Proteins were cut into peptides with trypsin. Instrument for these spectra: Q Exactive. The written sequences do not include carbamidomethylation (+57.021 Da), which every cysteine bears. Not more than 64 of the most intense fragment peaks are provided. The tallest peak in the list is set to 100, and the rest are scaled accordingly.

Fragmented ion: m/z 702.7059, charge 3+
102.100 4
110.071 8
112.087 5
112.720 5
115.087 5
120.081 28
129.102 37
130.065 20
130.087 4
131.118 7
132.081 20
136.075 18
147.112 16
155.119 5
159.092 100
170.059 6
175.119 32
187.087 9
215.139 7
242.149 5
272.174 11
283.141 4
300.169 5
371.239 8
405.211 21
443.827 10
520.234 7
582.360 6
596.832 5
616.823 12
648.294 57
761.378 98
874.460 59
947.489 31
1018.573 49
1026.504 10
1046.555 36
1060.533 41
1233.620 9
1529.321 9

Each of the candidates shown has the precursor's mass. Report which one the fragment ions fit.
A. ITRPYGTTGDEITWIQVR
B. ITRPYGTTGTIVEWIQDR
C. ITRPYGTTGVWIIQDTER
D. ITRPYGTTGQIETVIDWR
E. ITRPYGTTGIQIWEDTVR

It's C: ITRPYGTTGVWIIQDTER. Matching b and y ions: 4 for A, 4 for B, 12 for C, 4 for D and 4 for E.

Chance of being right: 99%
Fragment annotation: 112.087 -> imm R-NH3 | 136.075 -> imm Y | 159.092 -> imm W | 175.119 -> y(1) | 215.139 -> b(2) | 242.149 -> int(IQ) | 272.174 -> int(WI-CO) | 300.169 -> int(WI) | 371.239 -> b(3) | 405.211 -> y(3) | 520.234 -> y(4) | 616.823 -> b(11)^2 | 648.294 -> y(5) | 761.378 -> y(6) | 874.460 -> y(7) | 947.489 -> b(9) | 1046.555 -> b(10) | 1060.533 -> y(8)